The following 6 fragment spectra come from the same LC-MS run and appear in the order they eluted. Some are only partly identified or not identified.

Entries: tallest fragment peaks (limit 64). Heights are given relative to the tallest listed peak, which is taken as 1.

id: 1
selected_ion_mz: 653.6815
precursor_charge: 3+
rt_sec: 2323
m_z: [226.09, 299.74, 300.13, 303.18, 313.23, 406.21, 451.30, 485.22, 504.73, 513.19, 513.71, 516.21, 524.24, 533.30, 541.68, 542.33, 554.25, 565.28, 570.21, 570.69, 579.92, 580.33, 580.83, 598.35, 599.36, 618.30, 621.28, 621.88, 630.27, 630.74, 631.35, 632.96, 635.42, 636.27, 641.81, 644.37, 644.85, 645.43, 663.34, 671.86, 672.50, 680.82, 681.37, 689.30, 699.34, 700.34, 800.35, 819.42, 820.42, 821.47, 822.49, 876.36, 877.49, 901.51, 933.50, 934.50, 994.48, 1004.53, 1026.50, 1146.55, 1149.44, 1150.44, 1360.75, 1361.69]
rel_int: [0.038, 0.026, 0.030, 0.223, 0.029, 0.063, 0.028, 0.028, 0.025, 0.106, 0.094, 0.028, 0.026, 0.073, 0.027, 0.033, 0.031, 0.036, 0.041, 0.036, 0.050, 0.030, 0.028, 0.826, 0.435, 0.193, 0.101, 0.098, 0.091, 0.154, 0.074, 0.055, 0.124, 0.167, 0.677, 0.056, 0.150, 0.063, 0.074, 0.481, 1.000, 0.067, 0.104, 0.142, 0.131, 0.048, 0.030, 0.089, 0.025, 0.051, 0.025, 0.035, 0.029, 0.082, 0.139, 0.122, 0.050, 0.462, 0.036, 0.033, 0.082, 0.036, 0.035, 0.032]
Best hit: (tmtpro)-AAATAEGGPQTTPPTQR picked at isotope +1, 0.90
Fragment matches:
- 299.74: y5²⁺
- 303.18: y2
- 513.19: y9²⁺
- 570.21: y11²⁺
- 579.92: b10²⁺
- 598.35: y5
- 599.36: y5 isotope
- 621.28: b11-H2O²⁺
- 630.74: b11²⁺
- 671.86: b12-H2O²⁺
- 680.82: b12²⁺
- 699.34: y6
- 700.34: y6 isotope
- 800.35: y7
- 819.42: b6
- 820.42: b6 isotope
- 876.36: b7
- 933.50: b8
- 1360.75: b12
- 1361.69: b12 isotope

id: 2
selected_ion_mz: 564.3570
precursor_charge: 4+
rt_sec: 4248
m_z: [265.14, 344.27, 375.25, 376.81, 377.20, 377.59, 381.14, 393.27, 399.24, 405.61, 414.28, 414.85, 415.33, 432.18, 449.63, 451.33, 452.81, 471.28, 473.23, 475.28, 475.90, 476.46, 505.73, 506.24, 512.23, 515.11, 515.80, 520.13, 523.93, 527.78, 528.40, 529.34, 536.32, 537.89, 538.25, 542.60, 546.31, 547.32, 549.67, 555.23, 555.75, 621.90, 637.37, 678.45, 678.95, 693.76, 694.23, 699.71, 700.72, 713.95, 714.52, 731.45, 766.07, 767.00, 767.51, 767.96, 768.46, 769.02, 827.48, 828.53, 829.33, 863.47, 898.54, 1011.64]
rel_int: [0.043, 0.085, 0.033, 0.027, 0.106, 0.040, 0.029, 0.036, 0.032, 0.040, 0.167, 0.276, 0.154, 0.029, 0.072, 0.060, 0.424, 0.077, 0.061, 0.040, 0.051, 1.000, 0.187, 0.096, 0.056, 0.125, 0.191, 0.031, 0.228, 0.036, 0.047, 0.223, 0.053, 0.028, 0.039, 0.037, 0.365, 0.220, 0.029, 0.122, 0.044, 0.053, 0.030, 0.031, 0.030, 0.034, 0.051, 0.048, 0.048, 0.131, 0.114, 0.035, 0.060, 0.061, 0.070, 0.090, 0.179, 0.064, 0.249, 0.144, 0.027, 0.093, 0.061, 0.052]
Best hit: (tmtpro)-K(tmtpro)GVHVLLAPTVNLQR picked at isotope +1, 0.98
Fragment matches:
- 399.24: y3-NH3
- 414.28: y7²⁺
- 452.81: b7³⁺
- 476.46: b8³⁺
- 506.24: y9²⁺
- 515.80: b4²⁺
- 678.45: b7²⁺
- 713.95: b8²⁺
- 827.48: y7
- 828.53: y7 isotope
- 898.54: y8
- 1011.64: y9

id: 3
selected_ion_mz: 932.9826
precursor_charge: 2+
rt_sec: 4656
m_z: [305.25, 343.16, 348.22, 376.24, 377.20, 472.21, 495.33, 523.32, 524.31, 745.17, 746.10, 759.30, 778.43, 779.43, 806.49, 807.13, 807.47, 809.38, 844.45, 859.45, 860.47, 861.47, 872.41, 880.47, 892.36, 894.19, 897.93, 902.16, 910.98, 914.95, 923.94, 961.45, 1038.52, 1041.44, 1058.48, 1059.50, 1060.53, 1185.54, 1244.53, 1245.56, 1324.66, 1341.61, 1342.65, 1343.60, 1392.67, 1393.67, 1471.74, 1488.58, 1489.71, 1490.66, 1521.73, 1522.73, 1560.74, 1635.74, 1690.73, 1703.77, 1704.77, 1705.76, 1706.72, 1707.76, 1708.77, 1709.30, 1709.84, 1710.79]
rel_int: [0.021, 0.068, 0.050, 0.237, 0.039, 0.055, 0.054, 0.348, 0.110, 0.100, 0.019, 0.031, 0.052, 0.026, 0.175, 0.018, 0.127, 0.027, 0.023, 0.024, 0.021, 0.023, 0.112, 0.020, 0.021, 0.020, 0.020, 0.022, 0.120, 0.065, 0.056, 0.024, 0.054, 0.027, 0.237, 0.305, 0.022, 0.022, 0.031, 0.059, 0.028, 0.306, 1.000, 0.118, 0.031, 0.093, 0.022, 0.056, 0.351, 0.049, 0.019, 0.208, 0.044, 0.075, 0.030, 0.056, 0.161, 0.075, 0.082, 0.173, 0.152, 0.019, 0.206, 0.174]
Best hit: (tmtpro)-AFPWPTTGTEEPAR picked at isotope +1, 0.99
Fragment matches:
- 343.16: y3
- 348.22: a1
- 376.24: b1
- 377.20: b1 isotope
- 472.21: y4
- 495.33: a2
- 523.32: b2
- 524.31: b2 isotope
- 745.17: y13²⁺
- 759.30: y7
- 778.43: a4
- 806.49: b4
- 961.45: y9
- 1041.44: y10-NH3
- 1058.48: y10
- 1244.53: y11
- 1245.56: b9-H2O
- 1324.66: y12-NH3
- 1341.61: y12
- 1392.67: b10
- 1471.74: y13-NH3
- 1488.58: y13
- 1521.73: b11

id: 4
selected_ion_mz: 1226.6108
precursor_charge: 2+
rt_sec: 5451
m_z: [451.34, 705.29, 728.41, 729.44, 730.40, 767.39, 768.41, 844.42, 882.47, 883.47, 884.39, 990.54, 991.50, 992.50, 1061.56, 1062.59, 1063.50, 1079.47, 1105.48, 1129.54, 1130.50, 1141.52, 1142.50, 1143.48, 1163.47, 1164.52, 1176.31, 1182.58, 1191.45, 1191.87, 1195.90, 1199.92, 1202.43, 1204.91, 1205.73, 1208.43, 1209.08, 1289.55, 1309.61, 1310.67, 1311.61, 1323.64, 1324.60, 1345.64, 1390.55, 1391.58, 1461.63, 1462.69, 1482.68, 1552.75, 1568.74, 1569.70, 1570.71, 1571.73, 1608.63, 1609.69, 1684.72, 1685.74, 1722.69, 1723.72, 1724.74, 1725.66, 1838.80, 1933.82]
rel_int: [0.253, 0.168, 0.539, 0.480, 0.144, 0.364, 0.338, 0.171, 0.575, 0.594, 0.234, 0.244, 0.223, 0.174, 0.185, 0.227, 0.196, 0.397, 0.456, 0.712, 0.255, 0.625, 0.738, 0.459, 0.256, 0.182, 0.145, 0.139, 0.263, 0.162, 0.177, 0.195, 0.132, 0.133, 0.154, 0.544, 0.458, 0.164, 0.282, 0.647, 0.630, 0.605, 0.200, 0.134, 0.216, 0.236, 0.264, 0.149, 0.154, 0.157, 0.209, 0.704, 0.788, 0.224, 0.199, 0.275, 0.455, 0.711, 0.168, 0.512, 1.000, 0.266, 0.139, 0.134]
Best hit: (tmtpro)-SFLDDSGDFTAFDN(deam)YK(tmtpro) picked at isotope +1, 0.75 / (tmtpro)-SFLDDSGDFTAFDNYK(tmtpro) picked at isotope +2, 0.05 / none of these, 0.20
Fragment matches for the leading candidate:
- 451.34: y1
- 729.44: y3
- 730.40: y3 isotope
- 767.39: b4
- 844.42: y4
- 882.47: b5
- 991.50: y5
- 992.50: y5 isotope
- 1062.59: y6
- 1141.52: b8
- 1163.47: y7
- 1164.52: y7 isotope
- 1310.67: y8
- 1311.61: y8 isotope
- 1482.68: y10
- 1552.75: y11-NH3
- 1569.70: y11
- 1570.71: y11 isotope
- 1684.72: y12
- 1722.69: b13

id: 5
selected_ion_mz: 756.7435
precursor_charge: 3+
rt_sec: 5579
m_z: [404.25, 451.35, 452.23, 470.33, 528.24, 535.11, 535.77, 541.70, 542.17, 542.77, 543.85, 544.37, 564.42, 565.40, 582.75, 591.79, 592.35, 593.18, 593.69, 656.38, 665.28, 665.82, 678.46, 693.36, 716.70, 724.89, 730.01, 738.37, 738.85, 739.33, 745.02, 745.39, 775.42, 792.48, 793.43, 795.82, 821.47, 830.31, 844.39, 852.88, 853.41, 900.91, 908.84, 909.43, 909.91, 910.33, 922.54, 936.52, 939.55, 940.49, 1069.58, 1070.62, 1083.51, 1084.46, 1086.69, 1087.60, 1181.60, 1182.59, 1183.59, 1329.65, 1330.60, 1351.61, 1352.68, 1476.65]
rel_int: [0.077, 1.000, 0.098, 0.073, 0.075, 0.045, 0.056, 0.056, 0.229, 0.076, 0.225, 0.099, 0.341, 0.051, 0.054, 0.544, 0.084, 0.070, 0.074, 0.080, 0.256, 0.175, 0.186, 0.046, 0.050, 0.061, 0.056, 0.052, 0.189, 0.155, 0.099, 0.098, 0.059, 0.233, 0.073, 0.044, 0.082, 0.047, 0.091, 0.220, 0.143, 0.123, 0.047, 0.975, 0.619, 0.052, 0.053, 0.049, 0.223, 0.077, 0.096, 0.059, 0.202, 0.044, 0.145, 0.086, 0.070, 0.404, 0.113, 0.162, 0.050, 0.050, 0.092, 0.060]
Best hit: (tmtpro)-VSSDQN(deam)FVFFNNLK(tmtpro), 0.95
Fragment matches:
- 404.25: b1
- 451.35: y1
- 452.23: y1 isotope
- 470.33: y5²⁺
- 542.17: b7²⁺
- 543.85: y6²⁺
- 564.42: y2
- 565.40: y2 isotope
- 582.75: b8-H2O²⁺
- 591.79: b8²⁺
- 656.38: b9-H2O²⁺
- 665.82: b9²⁺
- 678.46: y3
- 693.36: b4
- 724.89: y9²⁺
- 730.01: b10-H2O²⁺
- 738.85: b10²⁺
- 775.42: y4-NH3
- 792.48: y4
- 795.82: b11²⁺
- 821.47: b5
- 844.39: b12-H2O²⁺ or b12-NH3²⁺
- 852.88: b12²⁺
- 900.91: b13-H2O²⁺ or b13-NH3²⁺
- 909.43: b13²⁺
- 922.54: y5-NH3
- 936.52: b6
- 939.55: y5
- 940.49: y5 isotope
- 1069.58: y6-NH3
- 1070.62: y6-NH3 isotope
- 1083.51: b7
- 1084.46: b7 isotope
- 1086.69: y6
- 1087.60: y6 isotope
- 1182.59: b8
- 1183.59: b8 isotope
- 1329.65: b9
- 1330.60: b9 isotope
- 1476.65: b10

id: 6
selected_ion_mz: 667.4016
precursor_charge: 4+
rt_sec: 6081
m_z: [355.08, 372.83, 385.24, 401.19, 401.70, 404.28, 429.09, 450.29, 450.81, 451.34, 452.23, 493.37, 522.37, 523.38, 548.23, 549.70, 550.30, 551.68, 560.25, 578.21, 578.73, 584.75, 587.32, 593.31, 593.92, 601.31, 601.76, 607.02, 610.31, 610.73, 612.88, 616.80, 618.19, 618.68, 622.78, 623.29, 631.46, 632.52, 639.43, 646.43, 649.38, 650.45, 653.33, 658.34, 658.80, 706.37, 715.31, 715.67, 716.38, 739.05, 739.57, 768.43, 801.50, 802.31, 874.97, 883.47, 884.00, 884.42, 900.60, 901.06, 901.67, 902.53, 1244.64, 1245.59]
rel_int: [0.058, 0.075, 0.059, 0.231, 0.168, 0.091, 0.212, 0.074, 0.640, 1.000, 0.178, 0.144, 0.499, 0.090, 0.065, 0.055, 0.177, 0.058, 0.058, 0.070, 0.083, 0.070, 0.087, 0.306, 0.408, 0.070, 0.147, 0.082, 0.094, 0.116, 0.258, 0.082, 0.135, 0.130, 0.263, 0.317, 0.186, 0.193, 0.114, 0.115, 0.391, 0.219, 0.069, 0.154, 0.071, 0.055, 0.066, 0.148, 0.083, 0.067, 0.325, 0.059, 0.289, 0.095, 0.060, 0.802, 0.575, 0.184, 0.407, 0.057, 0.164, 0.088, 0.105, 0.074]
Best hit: (tmtpro)-VVAGIGVPQVTAIYEASLAAK(tmtpro) picked at isotope +1, 0.90
Fragment matches:
- 404.28: b1
- 450.81: b7²⁺
- 451.34: y1
- 452.23: y1 isotope
- 522.37: y2
- 523.38: y2 isotope
- 593.31: y3
- 612.88: b10²⁺
- 631.46: b4
- 706.37: y4
- 801.50: b6
- 802.31: b6 isotope
- 883.47: y14²⁺
- 900.60: b7

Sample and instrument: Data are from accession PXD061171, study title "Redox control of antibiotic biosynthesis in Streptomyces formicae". The origin of the sample is Streptomyces formicae. Recorded for this sample: material: whole-cell biomass; medium: SFM agar; time: 5 days growth. Digestion of the proteins employed trypsin. Spectra were acquired by CID fragmentation; the instrument was Orbitrap Eclipse. MS2 resolution: low (0.5 m/z tolerance).